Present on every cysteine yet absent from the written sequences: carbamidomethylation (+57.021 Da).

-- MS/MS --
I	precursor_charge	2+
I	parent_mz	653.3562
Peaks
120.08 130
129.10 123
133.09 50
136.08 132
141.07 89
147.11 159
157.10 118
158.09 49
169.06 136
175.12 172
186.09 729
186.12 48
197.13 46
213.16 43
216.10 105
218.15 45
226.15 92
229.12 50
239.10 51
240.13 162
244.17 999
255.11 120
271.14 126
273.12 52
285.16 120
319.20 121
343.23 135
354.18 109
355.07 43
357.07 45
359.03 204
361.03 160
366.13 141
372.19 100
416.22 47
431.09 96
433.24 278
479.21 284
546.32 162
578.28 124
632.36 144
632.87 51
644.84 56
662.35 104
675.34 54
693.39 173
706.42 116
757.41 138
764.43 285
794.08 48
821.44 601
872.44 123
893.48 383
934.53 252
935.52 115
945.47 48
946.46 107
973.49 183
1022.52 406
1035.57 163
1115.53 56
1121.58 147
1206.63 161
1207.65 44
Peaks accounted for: 147.11 is y1 +K | 244.17 is y2 +P | 343.23 is y3 +V | 706.42 is y6 +SYL | 821.44 is y7 +D | 934.53 is y8 +I | 1035.57 is y9 +T | 1206.63 is y11 +GN | 157.10 is b2 +VG | 271.14 is b3 +N | 372.19 is b4 +T | 226.15 is y2-18 | 354.18 is b4-18 | 945.47 is b9-18 | 946.46 is b9-17 | 129.10 is a2 | 644.84 is parent-17^2 | 255.11 is int. GNT-18 | 273.12 is int. GNT | 366.13 is int. DSY | 479.21 is int. IDSY | 136.08 is imm(Y)
ID: VGNTIDSYLVPK
Conf.: 99%
Calculated monoisotopic mass: 1304.6976 Da
Mass error: +0.2 ppm
Intensity explained: 42%
Bond coverage: 9 of 11
From protein: Uncharacterized protein LOC113498792 (LOC113498792, A0A7E5W275)
Protein's organism: Trichoplusia ni
Precursor neutral mass: 1304.698 Da

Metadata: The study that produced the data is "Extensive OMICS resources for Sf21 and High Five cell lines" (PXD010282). Organisms in this study: Spodoptera frugiperda and Trichoplusia ni. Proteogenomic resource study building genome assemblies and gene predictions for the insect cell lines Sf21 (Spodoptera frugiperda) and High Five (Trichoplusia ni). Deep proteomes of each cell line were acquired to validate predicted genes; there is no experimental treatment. Conditions of this sample: strain: High Five; material: cells; extract: tryptic peptides, high pH reversed-phase prefractionated; method: MaxQuant Andromeda peak list, HCD FTMS. The proteins underwent trypsin digestion. The peak lists were processed by MaxQuant, which moves fragments of known charge to their 1+ m/z.